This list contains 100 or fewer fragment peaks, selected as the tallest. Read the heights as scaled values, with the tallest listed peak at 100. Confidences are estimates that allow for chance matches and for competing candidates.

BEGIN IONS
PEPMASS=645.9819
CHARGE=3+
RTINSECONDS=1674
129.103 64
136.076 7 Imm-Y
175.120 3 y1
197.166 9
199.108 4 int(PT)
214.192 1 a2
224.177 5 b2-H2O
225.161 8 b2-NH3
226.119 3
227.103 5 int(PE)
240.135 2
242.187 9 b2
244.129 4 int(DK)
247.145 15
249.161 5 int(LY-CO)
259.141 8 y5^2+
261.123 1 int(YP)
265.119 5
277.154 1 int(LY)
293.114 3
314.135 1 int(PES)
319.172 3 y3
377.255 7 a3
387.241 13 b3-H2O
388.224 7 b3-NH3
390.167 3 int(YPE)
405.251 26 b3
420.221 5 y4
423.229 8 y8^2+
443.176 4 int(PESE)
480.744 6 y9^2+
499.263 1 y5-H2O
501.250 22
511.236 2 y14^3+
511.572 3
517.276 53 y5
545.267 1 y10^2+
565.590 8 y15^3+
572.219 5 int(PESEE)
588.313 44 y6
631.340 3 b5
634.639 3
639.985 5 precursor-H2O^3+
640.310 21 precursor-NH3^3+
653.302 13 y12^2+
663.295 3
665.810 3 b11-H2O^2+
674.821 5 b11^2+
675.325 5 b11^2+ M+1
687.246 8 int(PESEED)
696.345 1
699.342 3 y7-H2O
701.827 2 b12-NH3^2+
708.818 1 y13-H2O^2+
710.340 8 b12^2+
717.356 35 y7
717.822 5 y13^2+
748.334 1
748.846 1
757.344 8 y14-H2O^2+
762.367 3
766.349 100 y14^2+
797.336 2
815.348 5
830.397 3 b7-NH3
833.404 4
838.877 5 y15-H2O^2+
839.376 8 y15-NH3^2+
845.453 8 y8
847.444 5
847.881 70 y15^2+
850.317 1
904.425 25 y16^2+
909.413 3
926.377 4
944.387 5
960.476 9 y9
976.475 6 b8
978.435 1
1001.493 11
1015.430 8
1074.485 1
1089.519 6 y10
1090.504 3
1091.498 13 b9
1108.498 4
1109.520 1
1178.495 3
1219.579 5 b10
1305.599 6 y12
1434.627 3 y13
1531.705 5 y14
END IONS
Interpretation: KLYPESEEDKEAPTGSR (99%)
Formula: C82H130N22O32
Calculated mass: 1934.9222 Da
Intensity explained: 77%
Cleavages seen: 14 of 16
Taxon: Homo sapiens
Order taken from the database: S6-E7, G15-S16

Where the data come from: Material from Homo sapiens was analysed. Precursors were fragmented using HCD.